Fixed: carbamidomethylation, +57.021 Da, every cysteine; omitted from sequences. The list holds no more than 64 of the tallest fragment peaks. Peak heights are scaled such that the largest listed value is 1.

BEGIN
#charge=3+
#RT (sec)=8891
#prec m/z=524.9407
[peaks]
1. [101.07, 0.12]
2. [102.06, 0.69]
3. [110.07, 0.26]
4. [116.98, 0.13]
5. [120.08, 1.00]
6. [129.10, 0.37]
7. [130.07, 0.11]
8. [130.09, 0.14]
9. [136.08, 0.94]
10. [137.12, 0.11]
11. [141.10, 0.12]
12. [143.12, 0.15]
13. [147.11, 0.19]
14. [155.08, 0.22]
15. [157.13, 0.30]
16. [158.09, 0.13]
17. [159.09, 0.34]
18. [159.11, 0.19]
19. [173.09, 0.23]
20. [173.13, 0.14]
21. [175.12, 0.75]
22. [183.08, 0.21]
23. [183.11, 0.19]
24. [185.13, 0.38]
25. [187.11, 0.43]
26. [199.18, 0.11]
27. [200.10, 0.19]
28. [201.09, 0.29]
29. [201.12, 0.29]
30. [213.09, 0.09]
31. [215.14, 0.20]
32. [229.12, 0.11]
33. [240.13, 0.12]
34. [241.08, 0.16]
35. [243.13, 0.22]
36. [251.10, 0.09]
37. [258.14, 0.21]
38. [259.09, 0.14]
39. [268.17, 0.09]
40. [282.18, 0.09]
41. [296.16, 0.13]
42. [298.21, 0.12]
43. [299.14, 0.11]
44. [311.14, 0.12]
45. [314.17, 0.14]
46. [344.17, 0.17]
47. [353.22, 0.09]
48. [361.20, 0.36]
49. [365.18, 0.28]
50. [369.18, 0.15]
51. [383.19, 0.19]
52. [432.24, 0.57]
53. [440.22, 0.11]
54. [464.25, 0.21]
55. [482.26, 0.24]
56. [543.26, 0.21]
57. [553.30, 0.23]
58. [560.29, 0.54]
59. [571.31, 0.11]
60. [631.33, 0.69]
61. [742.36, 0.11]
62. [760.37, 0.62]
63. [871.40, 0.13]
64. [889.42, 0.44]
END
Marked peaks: 175.12 -> y1, 631.33 -> y5, 102.06 -> a1, 760.37 -> y6, 432.24 -> y3, 560.29 -> y4, 889.42 -> y7, 187.11 -> int. SV, 185.13 -> int. AL, 361.20 -> y2, 159.09 -> imm(W), 157.13 -> int. AL-CO, 201.12 -> int. LS, 201.09 -> b2, 482.26 -> b5-H2O, 553.30 -> b6-H2O, 173.09 -> a2, 243.13 -> int. LE, 183.08 -> b2-H2O, 258.14 -> int. SVA, 543.26 -> y4-NH3, 215.14 -> int. LE-CO, 383.19 -> b4-H2O, 159.11 -> int. SV-CO, 200.10 -> int. AQ, 183.11 -> int. LS-H2O, 344.17 -> y2-NH3, 241.08 -> int. EE-H2O, 173.13 -> int. LS-CO, 314.17 -> b3, 259.09 -> int. EE, 296.16 -> b3-H2O, 871.40 -> y7-H2O, 158.09 -> y1-NH3, 101.07 -> imm(Q), 240.13 -> int. SVA-H2O, 742.36 -> y6-H2O, 571.31 -> b6
Sequences that fit:
- EALSVALEEAQAWR	confident
Mods: none | Calculated monoisotopic mass: 1571.7944 Da | Precursor error: +3.7 ppm | Explained intensity: 66% | Bond coverage: 10 of 13 | Species: Homo sapiens | Observed mass: 1571.800 Da

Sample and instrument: Source organism: Homo sapiens. Sample details: material: breast tumour tissue (FFPE) spiked with super-SILAC mix. Digestion protease: trypsin. Fragmented by HCD.